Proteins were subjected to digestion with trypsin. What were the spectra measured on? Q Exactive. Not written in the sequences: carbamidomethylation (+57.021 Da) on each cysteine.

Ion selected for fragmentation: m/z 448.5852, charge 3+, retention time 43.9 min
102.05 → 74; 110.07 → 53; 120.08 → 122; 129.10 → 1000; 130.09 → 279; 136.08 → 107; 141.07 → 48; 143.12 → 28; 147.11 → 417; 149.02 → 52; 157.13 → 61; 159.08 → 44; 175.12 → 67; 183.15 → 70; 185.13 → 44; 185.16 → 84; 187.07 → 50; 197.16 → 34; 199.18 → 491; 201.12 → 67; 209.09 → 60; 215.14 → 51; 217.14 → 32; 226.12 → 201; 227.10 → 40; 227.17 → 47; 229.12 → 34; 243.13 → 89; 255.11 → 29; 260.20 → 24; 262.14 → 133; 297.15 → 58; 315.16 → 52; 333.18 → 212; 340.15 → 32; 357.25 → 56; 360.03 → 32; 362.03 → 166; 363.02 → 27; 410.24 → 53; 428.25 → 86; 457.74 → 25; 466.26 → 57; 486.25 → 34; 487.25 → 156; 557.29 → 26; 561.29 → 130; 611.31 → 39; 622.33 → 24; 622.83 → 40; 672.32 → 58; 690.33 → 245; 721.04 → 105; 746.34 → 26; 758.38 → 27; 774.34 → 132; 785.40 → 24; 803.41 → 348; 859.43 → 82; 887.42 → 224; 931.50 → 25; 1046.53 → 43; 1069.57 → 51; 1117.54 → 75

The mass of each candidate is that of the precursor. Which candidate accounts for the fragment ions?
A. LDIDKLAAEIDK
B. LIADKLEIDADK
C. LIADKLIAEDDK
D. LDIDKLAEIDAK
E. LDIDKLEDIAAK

Option B: LIADKLEIDADK. Matching b and y ions: 3 for A, 10 for B, 8 for C, 3 for D and 2 for E.

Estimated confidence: 0.99
Identified fragments: 129.10 y1-H2O; 199.18 a2; 147.11 y1; 803.41 y7; 130.09 y1-NH3; 690.33 y6; 333.18 y3; 262.14 y2; 561.29 y5; 428.25 int IADK; 102.05 immonium E; 672.32 y6-H2O; 466.26 y8++; 315.16 y3-H2O; 227.17 b2; 1046.53 y9; 931.50 y8; 457.74 y8-NH3++; 785.40 y7-H2O